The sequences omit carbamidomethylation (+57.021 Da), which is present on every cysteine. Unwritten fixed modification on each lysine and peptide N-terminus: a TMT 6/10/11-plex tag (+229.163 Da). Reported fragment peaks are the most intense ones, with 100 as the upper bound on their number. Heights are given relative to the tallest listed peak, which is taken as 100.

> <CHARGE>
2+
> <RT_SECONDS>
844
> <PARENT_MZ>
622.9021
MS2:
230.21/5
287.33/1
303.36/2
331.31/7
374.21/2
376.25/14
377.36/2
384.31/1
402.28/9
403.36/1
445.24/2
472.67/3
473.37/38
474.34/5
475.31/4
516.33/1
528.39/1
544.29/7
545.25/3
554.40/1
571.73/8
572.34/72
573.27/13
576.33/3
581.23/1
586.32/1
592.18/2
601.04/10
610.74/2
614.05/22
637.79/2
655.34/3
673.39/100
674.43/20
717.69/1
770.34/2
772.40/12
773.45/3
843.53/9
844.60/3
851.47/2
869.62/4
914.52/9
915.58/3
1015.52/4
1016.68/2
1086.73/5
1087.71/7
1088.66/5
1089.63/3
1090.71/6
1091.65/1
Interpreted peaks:
| m/z | ion |
|---|---|
| 376.25 | y1 +K |
| 475.31 | y2 +V |
| 576.33 | y3 +T |
| 673.39 | y4 +P |
| 772.40 | y5 +V |
| 843.53 | y6 +A |
| 914.52 | y7 +A |
| 331.31 | b1 +T |
| 402.28 | b2 +A |
| 473.37 | b3 +A |
| 572.34 | b4 +V |
| 770.34 | b6 +PT |
| 869.62 | b7 +V |
| 655.34 | y4-H2O |
| 851.47 | b7-H2O |
| 374.21 | a2 |
| 445.24 | a3 |
| 544.29 | a4 |
| 614.05 | precursor-H2O^2+ |
| 377.36 | y1 M+1 |
| 403.36 | b2 M+1 |
| 474.34 | b3 M+1 |
| 573.27 | b4 M+1 |
| 674.43 | y4 M+1 |
| 773.45 | y5 M+1 |
| 844.60 | y6 M+1 |
| 915.58 | y7 M+1 |
Best hit: TAAVPTVK, firm, 99%
Chemical formula: C51[13C]8H103N11[15N]2O15
Monoisotopic mass: 1243.7906 Da
Mass error: -0.7 ppm
Bonds covered: 7 of 7
Organism: Homo sapiens
Measured neutral mass: 1243.790 Da
Stretches of unproven order: none

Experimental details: The sample originates from Homo sapiens. Digestion enzyme: trypsin. Fragmentation type: CID. Low-resolution MS/MS; allow 0.5 m/z on fragment masses.